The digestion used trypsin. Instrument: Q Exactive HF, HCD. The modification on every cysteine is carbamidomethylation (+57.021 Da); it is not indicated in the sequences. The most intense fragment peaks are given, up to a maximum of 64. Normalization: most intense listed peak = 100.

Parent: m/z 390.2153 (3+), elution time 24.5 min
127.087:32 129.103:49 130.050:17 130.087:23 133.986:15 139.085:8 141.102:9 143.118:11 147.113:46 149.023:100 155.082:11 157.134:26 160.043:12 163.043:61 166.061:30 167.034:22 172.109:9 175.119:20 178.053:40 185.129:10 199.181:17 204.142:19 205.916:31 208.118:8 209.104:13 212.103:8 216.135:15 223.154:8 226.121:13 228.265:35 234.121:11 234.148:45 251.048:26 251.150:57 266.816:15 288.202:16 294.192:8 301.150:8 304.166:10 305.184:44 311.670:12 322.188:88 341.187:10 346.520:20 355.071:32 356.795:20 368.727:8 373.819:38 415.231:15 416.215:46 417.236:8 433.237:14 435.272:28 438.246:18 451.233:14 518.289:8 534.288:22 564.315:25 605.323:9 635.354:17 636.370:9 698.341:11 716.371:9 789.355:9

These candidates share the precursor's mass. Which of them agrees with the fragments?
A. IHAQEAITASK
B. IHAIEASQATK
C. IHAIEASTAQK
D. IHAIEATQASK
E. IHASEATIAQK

IHAIEATQASK, listed as D. Match counts for b and y ions: 5 for A, 8 for B, 8 for C, 11 for D and 3 for E.

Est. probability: 99%
Peaks accounted for:
m/z 147.113: y1
m/z 234.148: y2
m/z 305.184: y3
m/z 433.237: y4
m/z 534.288: y5
m/z 605.323: y6
m/z 251.150: b2
m/z 322.188: b3
m/z 435.272: b4
m/z 564.315: b5
m/z 635.354: b6
m/z 129.103: y1-H2O
m/z 130.087: y1-NH3
m/z 216.135: y2-H2O
m/z 415.231: y4-H2O
m/z 416.215: y4-NH3
m/z 208.118: y4-H2O 2+
m/z 716.371: y7-H2O
m/z 451.233: y9-NH3 2+
m/z 223.154: a2
m/z 294.192: a3
m/z 301.150: internal ATQ